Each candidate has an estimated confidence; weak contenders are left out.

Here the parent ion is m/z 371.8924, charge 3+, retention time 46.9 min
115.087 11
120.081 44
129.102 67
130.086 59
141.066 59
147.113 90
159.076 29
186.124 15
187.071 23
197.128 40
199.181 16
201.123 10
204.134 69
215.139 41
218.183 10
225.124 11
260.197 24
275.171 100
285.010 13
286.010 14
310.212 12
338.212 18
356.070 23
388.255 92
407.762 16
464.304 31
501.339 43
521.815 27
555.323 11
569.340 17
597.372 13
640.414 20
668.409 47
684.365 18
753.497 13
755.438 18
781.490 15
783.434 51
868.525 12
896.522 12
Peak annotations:
ion	m/z
y1	147.113
y1-H2O	129.102
y1-NH3	130.086
y8²⁺	464.304
a2	159.076
y9²⁺	521.815
y2	260.197
b2	187.071
b6	684.365
y7²⁺	407.762
b5	555.323
Best candidate: ADLVREAVIK - confident
Modified residues: none; Molecular formula: C49H88N14O15; Calculated monoisotopic mass: 1112.6554 Da; Explained intensity: 32%; Backbone bonds with an ion: 7 of 9; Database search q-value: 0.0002; Source protein: RAB11-binding protein RELCH (Relch, Q148V7); Observed mass: 1112.655 Da; Order not shown by the fragments: V4-R5, A7-V8

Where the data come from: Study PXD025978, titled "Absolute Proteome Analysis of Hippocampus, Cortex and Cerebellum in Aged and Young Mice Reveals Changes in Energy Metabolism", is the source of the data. This sample is of Mus musculus origin. Recorded for this sample: strain: C57BL/10J; extract: SDS lysate, MED FASP LysC and trypsin digest. For digestion, trypsin was used. Fragmentation was carried out by HCD, with Q Exactive HF as the instrument.